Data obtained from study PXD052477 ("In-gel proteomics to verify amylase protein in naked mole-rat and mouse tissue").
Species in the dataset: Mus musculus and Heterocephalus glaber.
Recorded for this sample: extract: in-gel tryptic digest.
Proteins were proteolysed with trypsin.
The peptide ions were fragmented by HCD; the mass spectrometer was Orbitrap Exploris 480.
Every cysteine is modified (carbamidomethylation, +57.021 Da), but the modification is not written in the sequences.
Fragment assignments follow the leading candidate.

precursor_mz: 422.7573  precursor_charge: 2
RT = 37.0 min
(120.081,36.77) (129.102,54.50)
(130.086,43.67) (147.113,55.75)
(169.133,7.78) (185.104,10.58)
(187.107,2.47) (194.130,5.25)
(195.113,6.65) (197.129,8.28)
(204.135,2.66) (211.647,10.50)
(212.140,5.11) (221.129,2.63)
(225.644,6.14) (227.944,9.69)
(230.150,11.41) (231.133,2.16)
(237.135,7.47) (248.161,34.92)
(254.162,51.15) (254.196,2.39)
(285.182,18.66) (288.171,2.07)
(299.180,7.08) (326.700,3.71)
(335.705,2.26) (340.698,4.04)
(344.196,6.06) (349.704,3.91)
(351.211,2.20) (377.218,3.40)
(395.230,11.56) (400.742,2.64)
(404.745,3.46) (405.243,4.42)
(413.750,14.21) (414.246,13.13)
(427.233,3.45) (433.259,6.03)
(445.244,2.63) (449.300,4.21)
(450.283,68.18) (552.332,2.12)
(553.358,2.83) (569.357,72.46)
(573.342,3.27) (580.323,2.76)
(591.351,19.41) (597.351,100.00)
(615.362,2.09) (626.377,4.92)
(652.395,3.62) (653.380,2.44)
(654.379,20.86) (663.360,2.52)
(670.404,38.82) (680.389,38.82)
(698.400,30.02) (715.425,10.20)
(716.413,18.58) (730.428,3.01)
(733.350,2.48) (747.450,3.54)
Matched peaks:
  120.081 imm. F
  129.102 y1-18
  130.086 y1-17
  147.113 y1
  169.133 int. PV-28
  197.129 int. PV
  225.644 b4^2
  230.150 y2-18
  231.133 y2-17
  237.135 b2-17
  248.161 y2
  254.162 b2
  299.180 b5^2
  340.698 b6-18^2
  344.196 int. PVF
  349.704 b6^2
  351.211 b3
  377.218 y3-18
  395.230 y3
  413.750 parent-18^2
  414.246 parent-17^2
  433.259 b4-17
  445.244 int. PVFT
  450.283 b4
  569.357 a5
  573.342 y5-18
  580.323 b5-17
  591.351 y5
  597.351 b5
  670.404 a6
  680.389 b6-18
  698.400 b6
  730.428 y6-17
  747.450 y6
Assignment: PRPVFTK, probability 99%
Formula: C40H65N11O9
Precursor error: +4.0 ppm
Share of listed intensity explained: 82%
Backbone bonds with an ion: 6 of 6
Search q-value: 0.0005
Neutral mass: 843.500 Da
Cleavage: one end was not made by the enzyme
Stretches of unproven order: none